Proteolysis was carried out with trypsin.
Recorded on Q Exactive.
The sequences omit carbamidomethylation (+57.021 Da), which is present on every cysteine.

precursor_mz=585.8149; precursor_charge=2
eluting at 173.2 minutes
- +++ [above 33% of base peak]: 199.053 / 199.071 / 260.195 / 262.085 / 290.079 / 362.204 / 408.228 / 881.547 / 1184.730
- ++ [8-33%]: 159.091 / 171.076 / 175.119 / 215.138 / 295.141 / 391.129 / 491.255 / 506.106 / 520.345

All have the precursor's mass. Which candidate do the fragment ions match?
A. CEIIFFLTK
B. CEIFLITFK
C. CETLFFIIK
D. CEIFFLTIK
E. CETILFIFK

Result: C, CETLFFIIK. The b and y ion matches total 2 for A, 2 for B, 5 for C, 3 for D and 3 for E.

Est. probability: 99%
What each peak is: y2 (260.195); y4 (520.345); y7 (881.547); b2 (290.079); b3 (391.129); a2 (262.085); int(TL) (215.138); int(FF) (295.141); int(TLF) (362.204); int(LFF) (408.228)